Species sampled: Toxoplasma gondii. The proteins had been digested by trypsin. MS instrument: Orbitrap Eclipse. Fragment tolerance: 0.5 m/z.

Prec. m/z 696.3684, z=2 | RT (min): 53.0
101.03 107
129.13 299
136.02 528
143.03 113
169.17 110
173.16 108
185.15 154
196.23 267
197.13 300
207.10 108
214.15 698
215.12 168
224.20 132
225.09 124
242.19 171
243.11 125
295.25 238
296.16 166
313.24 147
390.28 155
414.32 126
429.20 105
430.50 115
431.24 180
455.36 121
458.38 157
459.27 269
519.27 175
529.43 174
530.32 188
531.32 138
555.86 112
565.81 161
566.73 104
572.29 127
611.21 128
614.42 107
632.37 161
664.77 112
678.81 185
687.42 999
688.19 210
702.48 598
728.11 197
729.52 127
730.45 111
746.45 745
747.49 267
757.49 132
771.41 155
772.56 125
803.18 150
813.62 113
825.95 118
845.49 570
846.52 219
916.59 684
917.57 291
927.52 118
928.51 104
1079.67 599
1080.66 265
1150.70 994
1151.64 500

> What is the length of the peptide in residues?
13 residues long.

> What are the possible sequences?
QIAYAVNLESAGR
Posterior probability: 0.99

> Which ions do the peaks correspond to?
390.28 y4, 519.27 y5, 632.37 y6, 746.45 y7, 845.49 y8, 916.59 y9, 1079.67 y10, 1150.70 y11, 242.19 b2, 313.24 b3, 614.42 y6-H2O, 224.20 b2-H2O, 295.25 b3-H2O, 458.38 b4-H2O, 459.27 b4-NH3, 529.43 b5-H2O, 530.32 b5-NH3, 214.15 a2, 687.42 prec-H2O 2+, 136.02 Y immonium, 747.49 y7 isotope, 846.52 y8 isotope, 917.57 y9 isotope, 1080.66 y10 isotope, 1151.64 y11 isotope